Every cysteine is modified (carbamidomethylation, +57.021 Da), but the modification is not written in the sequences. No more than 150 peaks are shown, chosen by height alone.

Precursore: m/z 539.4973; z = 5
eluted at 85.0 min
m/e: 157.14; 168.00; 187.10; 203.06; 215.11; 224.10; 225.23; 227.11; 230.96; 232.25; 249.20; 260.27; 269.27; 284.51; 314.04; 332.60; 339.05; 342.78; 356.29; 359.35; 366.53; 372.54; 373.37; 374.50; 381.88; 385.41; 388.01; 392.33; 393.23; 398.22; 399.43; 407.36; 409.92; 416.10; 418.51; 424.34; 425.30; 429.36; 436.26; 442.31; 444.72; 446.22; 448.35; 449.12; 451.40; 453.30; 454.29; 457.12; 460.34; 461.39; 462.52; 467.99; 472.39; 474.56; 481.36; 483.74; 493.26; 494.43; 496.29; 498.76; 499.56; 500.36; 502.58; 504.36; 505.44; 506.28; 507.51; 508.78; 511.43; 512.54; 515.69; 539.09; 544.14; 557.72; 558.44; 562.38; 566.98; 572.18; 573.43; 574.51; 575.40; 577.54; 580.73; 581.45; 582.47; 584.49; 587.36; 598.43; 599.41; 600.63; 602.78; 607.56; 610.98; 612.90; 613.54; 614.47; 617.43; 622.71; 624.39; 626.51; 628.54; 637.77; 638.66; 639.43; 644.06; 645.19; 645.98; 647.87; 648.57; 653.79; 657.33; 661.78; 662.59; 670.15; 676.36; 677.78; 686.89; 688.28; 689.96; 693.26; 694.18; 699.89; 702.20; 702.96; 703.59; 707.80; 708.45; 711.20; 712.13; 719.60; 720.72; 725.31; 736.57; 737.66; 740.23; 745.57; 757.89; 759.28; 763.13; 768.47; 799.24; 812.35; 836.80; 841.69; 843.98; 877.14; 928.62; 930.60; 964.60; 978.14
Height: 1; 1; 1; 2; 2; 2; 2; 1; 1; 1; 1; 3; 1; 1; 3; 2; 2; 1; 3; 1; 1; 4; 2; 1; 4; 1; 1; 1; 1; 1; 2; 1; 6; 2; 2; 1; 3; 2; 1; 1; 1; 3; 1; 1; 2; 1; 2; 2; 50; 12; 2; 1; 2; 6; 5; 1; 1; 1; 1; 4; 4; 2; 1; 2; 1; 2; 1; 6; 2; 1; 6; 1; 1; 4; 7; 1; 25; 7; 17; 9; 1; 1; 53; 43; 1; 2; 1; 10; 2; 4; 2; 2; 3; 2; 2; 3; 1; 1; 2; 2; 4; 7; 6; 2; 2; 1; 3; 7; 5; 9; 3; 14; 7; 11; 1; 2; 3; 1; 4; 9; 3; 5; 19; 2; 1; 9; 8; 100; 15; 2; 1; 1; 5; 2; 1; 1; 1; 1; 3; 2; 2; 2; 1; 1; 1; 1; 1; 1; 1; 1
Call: QLEQVIAINLLPSRDTQYLSLIK and a calcium ion in place of two protons (+37.947 Da), position not fixed by the fragments
Estimated confidence: 0.90
Measured neutral mass: 2692.450 Da
Explained peaks:
y2	260.27
y4	460.34
y4 isotope	461.39
y5	573.43
b5-NH3	581.45
b5-NH3 isotope	582.47
b5	598.43
b5 isotope	599.41
y17^3+	661.78
y6	736.57
y6 isotope	737.66

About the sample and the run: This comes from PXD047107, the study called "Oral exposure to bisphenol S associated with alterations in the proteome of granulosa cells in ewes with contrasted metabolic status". This one is from Ovis aries. The sample: strain: Ile-de-France; material: granulosa cells from preovulatory follicles; fraction: gel band 1. Proteins were digested with trypsin. Instrument used: LTQ Orbitrap Velos. Expect fragment mass errors of up to 0.5 m/z.